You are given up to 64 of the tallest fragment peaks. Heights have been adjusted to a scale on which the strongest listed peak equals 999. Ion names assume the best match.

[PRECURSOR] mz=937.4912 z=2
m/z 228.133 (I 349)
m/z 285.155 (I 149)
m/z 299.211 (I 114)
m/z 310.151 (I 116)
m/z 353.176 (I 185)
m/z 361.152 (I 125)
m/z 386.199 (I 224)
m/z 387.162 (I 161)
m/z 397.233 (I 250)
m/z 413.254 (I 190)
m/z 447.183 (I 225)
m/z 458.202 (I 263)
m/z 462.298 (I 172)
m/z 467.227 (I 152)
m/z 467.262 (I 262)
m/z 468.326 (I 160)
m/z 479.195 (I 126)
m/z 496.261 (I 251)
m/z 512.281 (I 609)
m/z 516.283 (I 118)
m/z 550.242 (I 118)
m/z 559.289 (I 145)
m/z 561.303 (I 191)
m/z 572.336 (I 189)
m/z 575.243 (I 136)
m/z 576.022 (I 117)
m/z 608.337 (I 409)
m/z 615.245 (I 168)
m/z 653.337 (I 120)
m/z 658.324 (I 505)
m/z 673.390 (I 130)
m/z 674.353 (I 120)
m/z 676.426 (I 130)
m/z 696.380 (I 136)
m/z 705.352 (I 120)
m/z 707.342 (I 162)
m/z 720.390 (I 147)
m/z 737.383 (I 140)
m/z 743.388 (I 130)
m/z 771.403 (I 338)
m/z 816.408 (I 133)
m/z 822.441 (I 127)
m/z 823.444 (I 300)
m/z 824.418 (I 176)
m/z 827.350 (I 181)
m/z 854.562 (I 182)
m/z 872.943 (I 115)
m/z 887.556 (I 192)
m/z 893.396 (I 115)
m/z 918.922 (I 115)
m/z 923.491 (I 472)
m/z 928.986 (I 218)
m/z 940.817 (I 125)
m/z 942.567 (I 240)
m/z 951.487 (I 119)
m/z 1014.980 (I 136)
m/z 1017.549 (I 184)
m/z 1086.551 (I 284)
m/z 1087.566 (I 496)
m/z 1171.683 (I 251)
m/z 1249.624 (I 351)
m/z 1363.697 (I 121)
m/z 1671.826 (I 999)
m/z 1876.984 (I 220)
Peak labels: 462.30 = y4; 822.44 = y7; 923.49 = y8; 1086.55 = y9; 1249.62 = y10; 228.13 = b2; 512.28 = b6; 951.49 = b9; 572.34 = y5-H2O; 737.38 = y13-NH3 2+; 608.34 = b7-NH3; 771.40 = b8-NH3; 299.21 = a3; 928.99 = precursor-NH3 2+; 285.16 = internal VGGA; 361.15 = internal TMQ
Assignment: LNVGGALYYTTMQTLTK [90%]
PTMs: none
Formula: C84H136N20O26S
Theoretical neutral mass: 1872.9655 Da
Intensity explained: 30%
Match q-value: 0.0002
Taxon: Homo sapiens

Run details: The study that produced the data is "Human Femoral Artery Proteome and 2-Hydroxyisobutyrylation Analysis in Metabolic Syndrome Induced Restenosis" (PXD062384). Organism: Homo sapiens. The proteins were cleaved with trypsin. The experiment used timsTOF Pro as its mass spectrometer. Charge deconvolution was applied to those fragments whose charge was readable.